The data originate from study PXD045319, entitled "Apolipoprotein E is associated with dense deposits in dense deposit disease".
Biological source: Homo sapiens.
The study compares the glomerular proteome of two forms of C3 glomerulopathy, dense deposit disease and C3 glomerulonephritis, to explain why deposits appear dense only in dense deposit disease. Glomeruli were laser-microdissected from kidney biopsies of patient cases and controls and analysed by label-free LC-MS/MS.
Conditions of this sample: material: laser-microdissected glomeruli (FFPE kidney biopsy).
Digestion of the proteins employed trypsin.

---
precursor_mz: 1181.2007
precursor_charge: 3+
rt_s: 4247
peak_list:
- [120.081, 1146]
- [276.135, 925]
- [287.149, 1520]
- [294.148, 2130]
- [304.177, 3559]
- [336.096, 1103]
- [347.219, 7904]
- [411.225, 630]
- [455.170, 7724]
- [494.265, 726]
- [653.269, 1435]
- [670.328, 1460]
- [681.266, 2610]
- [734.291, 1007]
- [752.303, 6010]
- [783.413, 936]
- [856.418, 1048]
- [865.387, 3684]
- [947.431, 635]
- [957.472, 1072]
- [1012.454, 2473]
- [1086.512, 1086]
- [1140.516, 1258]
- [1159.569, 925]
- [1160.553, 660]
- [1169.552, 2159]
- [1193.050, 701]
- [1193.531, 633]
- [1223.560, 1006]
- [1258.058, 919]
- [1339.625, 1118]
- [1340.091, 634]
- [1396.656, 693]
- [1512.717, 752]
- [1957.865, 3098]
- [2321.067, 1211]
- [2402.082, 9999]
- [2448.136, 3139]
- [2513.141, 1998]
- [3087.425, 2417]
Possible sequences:
- FRC(triox)PEALFQPSFLGMESC(cam)GIHETTFNSIM(ox)K [possible]
Measured neutral mass: 3540.580 Da
Peaks accounted for:
- 120.081: immonium F
- 276.135: y2-H2O
- 287.149: b2-NH3
- 294.148: y2
- 304.177: b2
- 411.225: int. PEAL
- 455.170: b3
- 494.265: y4
- 653.269: a5
- 681.266: b5
- 734.291: b6-H2O
- 752.303: b6
- 856.418: y7
- 865.387: b7
- 957.472: y8
- 1012.454: b8
- 1086.512: y9
- 1140.516: b9
- 1159.569: y10-CH4SO
- 2402.082: y21
- 3087.425: y27